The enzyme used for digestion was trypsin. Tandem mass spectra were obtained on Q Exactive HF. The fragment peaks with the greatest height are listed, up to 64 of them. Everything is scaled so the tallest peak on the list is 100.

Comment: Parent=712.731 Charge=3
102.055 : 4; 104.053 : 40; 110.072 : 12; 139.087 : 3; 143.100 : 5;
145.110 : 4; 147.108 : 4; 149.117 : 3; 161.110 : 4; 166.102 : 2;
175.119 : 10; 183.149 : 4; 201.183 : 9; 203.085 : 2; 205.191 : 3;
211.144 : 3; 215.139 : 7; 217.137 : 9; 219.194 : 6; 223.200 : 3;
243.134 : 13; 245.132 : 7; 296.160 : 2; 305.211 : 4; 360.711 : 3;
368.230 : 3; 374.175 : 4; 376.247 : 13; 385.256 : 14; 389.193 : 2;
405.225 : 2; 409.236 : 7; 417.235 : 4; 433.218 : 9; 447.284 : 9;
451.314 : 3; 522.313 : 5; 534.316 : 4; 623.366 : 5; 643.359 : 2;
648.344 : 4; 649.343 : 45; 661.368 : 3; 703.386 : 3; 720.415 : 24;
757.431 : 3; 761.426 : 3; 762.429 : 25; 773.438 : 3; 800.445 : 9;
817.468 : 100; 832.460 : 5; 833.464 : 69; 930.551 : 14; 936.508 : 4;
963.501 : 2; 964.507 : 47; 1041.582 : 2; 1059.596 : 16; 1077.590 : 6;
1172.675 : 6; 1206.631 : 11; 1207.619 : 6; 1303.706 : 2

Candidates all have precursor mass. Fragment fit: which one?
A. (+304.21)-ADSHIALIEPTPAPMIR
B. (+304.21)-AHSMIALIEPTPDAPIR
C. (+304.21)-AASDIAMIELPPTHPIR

Choice C, (+304.21)-AASDIAMIELPPTHPIR.

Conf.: 0.99
Peak annotations:
817.468	y7
833.464	b6
964.507	b7
649.343	b4
104.053	imm(M)
762.429	b5
720.415	y6
1059.596	y9
385.256	y3
930.551	y8
243.134	int IE
376.247	b1
110.072	imm(H)
1206.631	b9
175.119	y1
800.445	y7-17
433.218	int PPTH
447.284	b2
217.137	int MI-28
215.139	int IE-28
245.132	int MI
409.236	y7^2
1077.590	b8
1172.675	y10
522.313	y4
623.366	y5
374.175	int MIE
534.316	b3
102.055	imm(E)
305.211	whole tag
183.149	int LP-28
936.508	a7
211.144	int LP
368.230	y3-17
360.711	y6^2
703.386	y6-17
296.160	int PPT
1303.706	y11
643.359	y11-18^2
1041.582	y9-18
203.085	int AM